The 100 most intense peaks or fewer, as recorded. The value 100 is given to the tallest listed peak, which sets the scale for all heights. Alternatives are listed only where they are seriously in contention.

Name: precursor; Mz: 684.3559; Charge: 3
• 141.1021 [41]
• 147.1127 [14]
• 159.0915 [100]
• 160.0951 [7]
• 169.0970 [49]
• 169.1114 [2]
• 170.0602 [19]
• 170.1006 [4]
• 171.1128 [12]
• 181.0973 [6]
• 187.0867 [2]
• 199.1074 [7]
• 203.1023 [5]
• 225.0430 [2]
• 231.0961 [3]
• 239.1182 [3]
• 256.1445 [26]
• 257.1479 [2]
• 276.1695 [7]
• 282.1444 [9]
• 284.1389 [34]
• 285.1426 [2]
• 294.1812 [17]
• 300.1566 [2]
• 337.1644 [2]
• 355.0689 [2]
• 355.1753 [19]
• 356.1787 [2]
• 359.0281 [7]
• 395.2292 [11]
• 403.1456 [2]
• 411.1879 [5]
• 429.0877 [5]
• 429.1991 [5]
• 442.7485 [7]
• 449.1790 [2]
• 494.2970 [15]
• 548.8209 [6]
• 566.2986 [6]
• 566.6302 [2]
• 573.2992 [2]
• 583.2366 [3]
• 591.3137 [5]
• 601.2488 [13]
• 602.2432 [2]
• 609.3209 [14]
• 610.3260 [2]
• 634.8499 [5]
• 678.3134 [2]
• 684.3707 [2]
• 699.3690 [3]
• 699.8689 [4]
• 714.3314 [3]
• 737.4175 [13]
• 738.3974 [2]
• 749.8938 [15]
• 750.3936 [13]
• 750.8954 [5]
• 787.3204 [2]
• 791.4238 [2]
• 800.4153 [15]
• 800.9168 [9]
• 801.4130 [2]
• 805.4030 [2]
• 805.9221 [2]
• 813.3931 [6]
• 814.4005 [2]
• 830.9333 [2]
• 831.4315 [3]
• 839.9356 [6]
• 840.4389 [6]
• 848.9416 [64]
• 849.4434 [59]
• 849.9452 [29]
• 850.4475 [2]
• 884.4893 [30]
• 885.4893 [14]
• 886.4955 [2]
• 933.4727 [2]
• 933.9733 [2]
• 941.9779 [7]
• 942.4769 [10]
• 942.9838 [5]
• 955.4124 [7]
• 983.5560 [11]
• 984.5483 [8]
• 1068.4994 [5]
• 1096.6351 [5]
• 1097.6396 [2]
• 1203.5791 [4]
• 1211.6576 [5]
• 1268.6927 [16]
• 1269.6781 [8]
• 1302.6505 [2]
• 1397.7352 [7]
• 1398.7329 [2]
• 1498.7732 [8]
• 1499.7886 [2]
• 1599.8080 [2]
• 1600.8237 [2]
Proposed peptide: APWPTTEGDLVFKDVTFK
How sure: 0.99
Chemical formula: C97H143N21O28
Precursor error: +2.3 ppm
Cleavages seen: 16 of 17
Residues the ladder does not order: A1-P2
Ions assigned:
159.09,imm(W)
848.94,y_15^2
849.44,y_15^2 13C
169.10,b_2
141.10,a_2
284.14,internal-PW
884.49,y_7
849.95,y_15^2 13C2
256.14,internal-PW-CO
355.18,b_3
294.18,y_2
1268.69,y_11
494.30,y_4
800.42,y_14^2
749.89,y_13^2
147.11,y_1
885.49,y_7 13C
609.32,y_5
750.39,y_13^2 13C
737.42,y_6
601.25,internal-PTTEGD
171.11,internal-PT-CO
983.56,y_8
395.23,y_3
942.48,y_16^2 13C
282.14,internal-PTT-H2O
800.92,y_14^2 13C
1498.77,y_13
941.98,y_16^2
1397.74,y_12
442.75,y_7^2
955.41,b_9
199.11,internal-PT
276.17,y_2-H2O
160.10,imm(W) 13C
839.94,y_15-H2O^2
566.30,y_15^3
548.82,y_9^2
840.44,y_15-H2O^2 13C
181.10,internal-PT-H2O
1068.50,b_10
750.90,y_13^2 13C2
1096.64,y_9
591.31,y_5-H2O
429.20,internal-PTTE
203.10,internal-TT
634.85,y_11^2
942.98,y_16^2 13C2
1211.66,y_10
170.10,b_2 13C
231.10,internal-TE
699.37,y_12^2
1499.79,y_13 13C
850.45,y_15^2 13C3
1398.73,y_12 13C
1600.82,y_14 13C
791.42,y_14-H2O^2
403.15,internal-TEGD
285.14,internal-PW 13C
610.33,y_5 13C
356.18,b_3 13C
1599.81,y_14
337.16,b_3-H2O
566.63,y_15^3 13C
933.47,y_16-NH3^2
801.41,y_14^2 13C2
1097.64,y_9 13C
933.97,y_16-NH3^2 13C
257.15,internal-PW-CO 13C
300.16,internal-PTT
886.50,y_7 13C2

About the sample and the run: Sample species: Caulobacter vibrioides. Sample details: strain: NA1000 derivative; material: cells; extract: anti-FLAG co-immunoprecipitation after formaldehyde crosslinking. Peptides were generated by digestion with trypsin. Mass spectrometer: Q Exactive Plus. Fragmentation method: HCD.